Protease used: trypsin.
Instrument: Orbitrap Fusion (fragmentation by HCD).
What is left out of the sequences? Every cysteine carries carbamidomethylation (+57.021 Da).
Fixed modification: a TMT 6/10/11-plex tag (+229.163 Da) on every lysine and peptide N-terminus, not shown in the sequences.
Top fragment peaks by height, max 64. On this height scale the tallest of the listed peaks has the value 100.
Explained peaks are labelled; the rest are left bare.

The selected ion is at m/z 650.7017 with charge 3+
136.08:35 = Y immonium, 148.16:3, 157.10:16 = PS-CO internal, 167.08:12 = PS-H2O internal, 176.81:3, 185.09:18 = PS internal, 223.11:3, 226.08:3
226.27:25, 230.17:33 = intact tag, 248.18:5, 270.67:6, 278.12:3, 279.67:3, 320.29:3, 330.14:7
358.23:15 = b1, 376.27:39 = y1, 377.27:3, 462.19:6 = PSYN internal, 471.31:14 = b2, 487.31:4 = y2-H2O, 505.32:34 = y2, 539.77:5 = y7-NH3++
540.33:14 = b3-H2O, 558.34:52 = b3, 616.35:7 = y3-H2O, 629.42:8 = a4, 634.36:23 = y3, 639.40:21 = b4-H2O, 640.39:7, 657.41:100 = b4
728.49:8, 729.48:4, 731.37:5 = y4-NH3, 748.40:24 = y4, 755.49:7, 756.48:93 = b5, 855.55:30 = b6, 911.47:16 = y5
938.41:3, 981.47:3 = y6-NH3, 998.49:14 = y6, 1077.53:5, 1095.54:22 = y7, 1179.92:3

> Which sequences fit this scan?
QLSVVVPSYNEEK
Posterior probability: 0.99

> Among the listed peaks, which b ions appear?
b1, b2, b3, b4, b5 and b6.

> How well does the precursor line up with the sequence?
That is an error of -2.2 ppm, since the calculated m/z is 650.7031.

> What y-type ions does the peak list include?
y1, y2, y3, y4, y5, y6 and y7.

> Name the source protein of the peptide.
Dolichyl-phosphate beta-glucosyltransferase (ALG5, Q9Y673), residues 66 to 78.